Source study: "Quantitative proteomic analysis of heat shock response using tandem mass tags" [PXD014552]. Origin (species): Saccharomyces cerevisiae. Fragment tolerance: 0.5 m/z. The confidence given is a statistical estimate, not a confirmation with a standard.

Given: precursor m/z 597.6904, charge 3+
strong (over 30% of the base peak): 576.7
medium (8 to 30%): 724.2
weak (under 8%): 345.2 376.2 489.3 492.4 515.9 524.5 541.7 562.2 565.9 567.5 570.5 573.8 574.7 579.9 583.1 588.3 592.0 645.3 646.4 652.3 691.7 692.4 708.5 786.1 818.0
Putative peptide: (tmt)-DM(ox)RQTVAVGVIK(tmt)
Assignment confidence: secure
Not ruled out: -
Mass error: +0.2 ppm | Share of listed intensity explained: 16% | Bond coverage: 3 of 11 | Protein match: Elongation factor 1-alpha (TEF1, P02994)
Fragment assignments:
| m/z | ion |
|---|---|
| 489.3 | y2 |
| 645.3 | y4 |
| 724.2 | y11^2 |
| 345.2 | b1 |
| 573.8 | b8^2 |
| 652.3 | b10^2 |
| 646.4 | y4+i |